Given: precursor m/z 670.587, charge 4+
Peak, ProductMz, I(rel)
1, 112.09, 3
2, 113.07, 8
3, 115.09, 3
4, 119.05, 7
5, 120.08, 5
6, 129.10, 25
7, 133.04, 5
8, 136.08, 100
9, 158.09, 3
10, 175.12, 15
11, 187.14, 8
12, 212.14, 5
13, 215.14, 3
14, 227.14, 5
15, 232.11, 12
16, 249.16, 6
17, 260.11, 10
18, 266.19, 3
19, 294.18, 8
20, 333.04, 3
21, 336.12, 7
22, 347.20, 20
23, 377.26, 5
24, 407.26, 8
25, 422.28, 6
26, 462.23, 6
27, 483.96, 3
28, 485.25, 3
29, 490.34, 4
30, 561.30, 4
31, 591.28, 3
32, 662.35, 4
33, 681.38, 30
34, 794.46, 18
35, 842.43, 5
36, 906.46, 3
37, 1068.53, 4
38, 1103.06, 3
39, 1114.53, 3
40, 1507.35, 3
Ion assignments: 112.09 imm(R-NH3), 133.04 a1, 136.08 imm(Y), 158.09 y1-NH3, 175.12 y1, 232.11 a2, 260.11 b2, 294.18 internal PPV, 336.12 internal YGD, 347.20 y3, 407.26 internal PPVI, 422.28 internal VKPP, 462.23 y4, 485.25 b4, 561.30 y5, 662.35 y6, 681.38 b6, 794.46 b7, 842.43 y8-CH4SO, 1068.53 y10-CH4SO, 1114.53 y10-H2O
Rank 1: C[Carbamidomethyl]VKPPVIYGDVYRPEPM[Oxidation]TVDTAR
Conf.: 0.90
Modified residues: carbamidomethylation on C1 and oxidation on M17
Matched intensity: 73%
Cleavages seen: 9 of 22
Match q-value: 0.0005
Protein: 5-methyltetrahydropteroyltriglutamate--homocysteine methyltransferase (metE, Q0K0V6)
Residues: 517-539
Organism: Cupriavidus necator

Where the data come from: Sample species: Cupriavidus necator H16. Conditions of this sample: strain: Re2058/pCB113 (derived from H16); material: promoter pull-down eluate from crude protein extract; medium: mineral salts medium with canola oil and urea; treatment: promoter DNA pull-down. Proteins were proteolysed with trypsin. Instrument = Q Exactive HF. Processing: isotope clusters collapsed and converted to charge 1; other peaks left as measured.